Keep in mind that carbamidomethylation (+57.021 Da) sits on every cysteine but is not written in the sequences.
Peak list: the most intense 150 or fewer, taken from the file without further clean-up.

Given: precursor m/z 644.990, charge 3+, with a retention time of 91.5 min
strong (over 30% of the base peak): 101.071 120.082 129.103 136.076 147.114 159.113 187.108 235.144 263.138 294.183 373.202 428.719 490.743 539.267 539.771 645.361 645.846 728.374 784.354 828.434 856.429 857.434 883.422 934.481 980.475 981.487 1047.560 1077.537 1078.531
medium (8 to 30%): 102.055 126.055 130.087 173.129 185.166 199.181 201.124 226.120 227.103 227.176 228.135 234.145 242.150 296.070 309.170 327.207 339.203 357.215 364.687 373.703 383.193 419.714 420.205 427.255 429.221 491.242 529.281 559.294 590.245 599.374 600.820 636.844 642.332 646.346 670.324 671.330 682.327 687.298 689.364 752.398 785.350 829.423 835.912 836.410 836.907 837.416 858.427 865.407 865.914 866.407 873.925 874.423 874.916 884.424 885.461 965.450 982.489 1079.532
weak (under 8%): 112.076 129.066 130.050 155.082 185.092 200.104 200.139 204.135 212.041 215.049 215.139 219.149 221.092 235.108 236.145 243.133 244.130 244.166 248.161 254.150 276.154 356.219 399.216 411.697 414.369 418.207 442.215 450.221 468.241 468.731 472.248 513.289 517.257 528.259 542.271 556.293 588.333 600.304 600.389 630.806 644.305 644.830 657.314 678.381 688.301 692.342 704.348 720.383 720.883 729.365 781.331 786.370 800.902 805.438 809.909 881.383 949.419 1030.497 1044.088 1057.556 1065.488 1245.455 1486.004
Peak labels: 856.429 (b7); 159.113 (a2); 980.475 (y8); 1077.537 (y9); 294.183 (y2); 883.422 (y7); 129.103 (y1-18); 539.267 (y9^2); 187.108 (b2); 147.114 (y1); 857.434 (b7 13C); 539.771 (y9^2 13C); 728.374 (b6); 981.487 (y8 13C); 428.719 (b7^2); 828.434 (a7); 490.743 (y8^2); 120.082 (immonium F); 101.071 (immonium Q); 687.298 (int PPETFD); 420.205 (b7-17^2); 874.423 (y14^2 13C); 884.424 (y7 13C); 364.687 (b6^2); 130.087 (y1-17); 873.925 (y14^2); 102.055 (immonium E); 865.407 (y7-18); 491.242 (y8^2 13C); 226.120 (int QP); 866.407 (y7-18 13C); 227.103 (int PE); 429.221 (b7^2 13C); 590.245 (int PETFD); 419.714 (b7-18^2); 982.489 (y8 13C2); 442.215 (y7^2); 468.731 (b8-17^2); 800.902 (y13-17^2); 472.248 (b4); 542.271 (int ERQQ); 468.241 (b8-18^2); 786.370 (y6); 688.301 (int PPETFD 13C); 517.257 (b9-17^2)
First choice: SVERQQQPPPETFDFK (0.99)
Molecular formula: C86H129N23O28
Share of listed intensity explained: 50%
Bond coverage: 9 of 15
Species: Homo sapiens
Precursor neutral mass: 1931.948 Da

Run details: The sample material stems from Homo sapiens. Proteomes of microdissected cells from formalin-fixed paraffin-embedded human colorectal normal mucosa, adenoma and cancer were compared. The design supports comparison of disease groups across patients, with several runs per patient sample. Conditions of this sample: material: colorectal tissue, microdissected cells (FFPE); clinical group: adenoma. Which fragmentation method? HCD.